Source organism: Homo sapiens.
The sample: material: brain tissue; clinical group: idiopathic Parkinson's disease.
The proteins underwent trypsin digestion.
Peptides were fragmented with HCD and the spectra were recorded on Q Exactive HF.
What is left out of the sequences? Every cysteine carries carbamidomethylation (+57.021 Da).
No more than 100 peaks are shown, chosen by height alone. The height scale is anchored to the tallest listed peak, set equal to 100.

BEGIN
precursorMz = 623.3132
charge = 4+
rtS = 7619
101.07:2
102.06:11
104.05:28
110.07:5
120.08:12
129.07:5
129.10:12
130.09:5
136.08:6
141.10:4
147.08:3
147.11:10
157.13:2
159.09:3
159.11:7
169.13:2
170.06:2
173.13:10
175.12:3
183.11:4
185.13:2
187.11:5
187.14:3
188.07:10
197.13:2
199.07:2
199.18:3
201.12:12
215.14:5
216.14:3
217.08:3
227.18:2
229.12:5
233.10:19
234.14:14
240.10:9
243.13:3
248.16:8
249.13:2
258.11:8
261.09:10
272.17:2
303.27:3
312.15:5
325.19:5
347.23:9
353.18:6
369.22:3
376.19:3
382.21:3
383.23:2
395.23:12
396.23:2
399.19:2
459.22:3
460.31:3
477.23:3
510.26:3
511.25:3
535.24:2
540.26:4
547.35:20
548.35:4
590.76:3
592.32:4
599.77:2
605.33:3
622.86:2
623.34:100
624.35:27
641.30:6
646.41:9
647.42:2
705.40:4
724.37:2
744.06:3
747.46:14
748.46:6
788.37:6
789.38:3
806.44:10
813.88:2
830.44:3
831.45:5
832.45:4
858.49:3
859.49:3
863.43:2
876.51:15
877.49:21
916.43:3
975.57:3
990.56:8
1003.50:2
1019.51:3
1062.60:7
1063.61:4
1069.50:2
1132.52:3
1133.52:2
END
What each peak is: y1 +K (147.11), y2 +S (234.14), y3 +L (347.23), y4 +I (460.31), y5 +S (547.35), y6 +V (646.41), y7 +T (747.46), y8 +E (876.51), y9 +V (975.57), y10 +S (1062.60), y20^3 (744.06), b2 +ME (261.09), y1-18 (129.10), y1-17 (130.09), y2-18 (216.14), y8-18 (858.49), y8-17 (859.49), a2 (233.10), E immonium (102.06), M immonium (104.05), H immonium (110.07), y5 isotope (548.35), y6 isotope (647.42), y7 isotope (748.46), y10 isotope (1063.61)
Leading candidate: MEDTLEHTDKEVSVETVSILSK, 0.99
Modified residues: none
Chemical formula: C105H176N26O41S
Monoisotopic mass: 2489.2207 Da
Share of listed intensity explained: 33%
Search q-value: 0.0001
Protein's organism: Homo sapiens
Neutral mass: 2489.224 Da